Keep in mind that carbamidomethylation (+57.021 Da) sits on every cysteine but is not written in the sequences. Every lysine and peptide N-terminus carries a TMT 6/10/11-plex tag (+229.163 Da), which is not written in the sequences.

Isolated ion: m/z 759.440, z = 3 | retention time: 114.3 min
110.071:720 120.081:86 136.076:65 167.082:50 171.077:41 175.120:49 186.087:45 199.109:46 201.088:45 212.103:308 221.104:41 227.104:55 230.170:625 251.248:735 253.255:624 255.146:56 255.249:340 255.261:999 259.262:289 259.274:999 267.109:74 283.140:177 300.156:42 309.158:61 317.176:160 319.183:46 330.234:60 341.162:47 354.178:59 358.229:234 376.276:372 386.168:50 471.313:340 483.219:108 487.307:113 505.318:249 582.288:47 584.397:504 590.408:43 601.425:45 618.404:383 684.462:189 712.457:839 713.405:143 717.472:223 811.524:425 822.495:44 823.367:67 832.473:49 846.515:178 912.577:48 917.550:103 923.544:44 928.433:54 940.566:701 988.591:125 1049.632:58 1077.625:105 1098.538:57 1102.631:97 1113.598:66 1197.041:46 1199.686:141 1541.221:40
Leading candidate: QLLQVEHPNAAEVIEK
Estimated probability: 99%
Modifications: only the fixed ones | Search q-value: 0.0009 | Species: Mytilus galloprovincialis | Precursor neutral mass: 2275.298 Da | Stretches of unproven order: none
Fragment ions: 110.07 = imm H | 186.09 = int(NA) | 201.09 = int(AE) | 212.10 = int(PN) | 230.17 = cleaved tag | 267.11 = int(EH) | 283.14 = int(PNA) | 300.16 = int(AEV) | 330.23 = a1 | 354.18 = int(PNAA) | 358.23 = b1 | 376.28 = y1 | 386.17 = int(NAAE) | 471.31 = b2 | 483.22 = int(PNAAE) | 487.31 = y2-18 | 505.32 = y2 | 582.29 = int(PNAAEV) | 584.40 = b3 | 618.40 = y3 | 684.46 = a4 | 712.46 = b4 | 717.47 = y4 | 811.52 = b5 | 846.52 = y5 | 912.58 = a6 | 917.55 = y6 | 923.54 = b6-17 | 940.57 = b6 | 988.59 = y7 | 1049.63 = a7 | 1077.63 = b7 | 1102.63 = y8 | 1199.69 = y9

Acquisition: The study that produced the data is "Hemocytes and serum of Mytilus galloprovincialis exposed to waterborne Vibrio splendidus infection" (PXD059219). Organism of origin: Mytilus galloprovincialis. Recorded for this sample: run type: fraction series; material: hemocytes; tmt mix: 5 control and 5 Vibrio splendidus infected pools; fraction: high pH fraction 4. Proteolysis: trypsin. MS/MS acquired on LTQ Orbitrap Elite.